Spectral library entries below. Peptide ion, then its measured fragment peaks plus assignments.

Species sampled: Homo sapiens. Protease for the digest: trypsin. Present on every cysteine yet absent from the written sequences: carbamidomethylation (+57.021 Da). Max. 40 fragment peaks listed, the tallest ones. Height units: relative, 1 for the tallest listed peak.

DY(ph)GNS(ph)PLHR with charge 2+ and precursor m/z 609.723
312.177/0.052 "y2"
313.054/0.035
331.069/0.179 "a2"
359.062/0.064 "b2"
382.203/0.056
416.085/0.098 "b3"
425.262/0.113 "y3"
430.690/0.079 "y7^2+"
435.252/0.042
495.708/0.029
503.220/0.155 "y8-98^2+"
504.305/0.036 "y4-18"
508.211/0.048
508.706/0.094
517.213/0.079
522.314/0.393 "y4"
522.336/0.051
530.130/0.068 "b4"
552.213/0.254 "y8^2+"
552.723/0.078
555.162/0.040
557.196/0.037
557.692/0.080
560.733/1.000 "precursor-98^2+"
591.335/0.149 "y5-98"
599.148/0.084 "b5-98"
599.166/0.042
600.715/0.053 "precursor-18^2+"
600.730/0.034
601.202/0.072 "precursor-17^2+"
601.215/0.076 "precursor-18^2+ M+1"
689.319/0.038 "y5"
694.260/0.036
696.203/0.032 "b6-98"
705.378/0.084 "y6-98"
762.403/0.133 "y7-98"
769.306/0.048
803.356/0.045 "y6"
809.290/0.050 "b7-98"
860.379/0.188 "y7"
Conf.: 0.99

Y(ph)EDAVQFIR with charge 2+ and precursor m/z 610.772
216.061/0.075
217.116/0.078
288.209/0.076 "y2"
345.082/0.115 "a2"
355.097/0.095
356.065/0.111
373.077/0.319 "b2"
435.269/0.216 "y3"
435.288/0.069
470.122/0.082
471.077/0.091
488.105/0.117 "b3"
527.316/0.092
536.753/0.082
541.133/0.079 "b4-18"
542.208/0.087
547.304/0.083
559.144/0.547 "b4"
563.330/0.816 "y4"
563.353/0.097
567.184/0.070
592.759/0.076
599.134/0.073
601.270/0.092
602.263/0.088 "precursor-17^2+"
622.229/0.067
658.214/0.264 "b5"
662.400/0.439 "y5"
663.392/0.077
664.448/0.071
721.263/0.069
733.434/0.496 "y6"
760.408/0.067
844.285/0.071
848.464/1.000 "y7"
930.356/0.069
959.502/0.164 "y8-18"
960.492/0.182 "y8-17"
987.486/0.120
988.486/0.149
Conf.: 0.99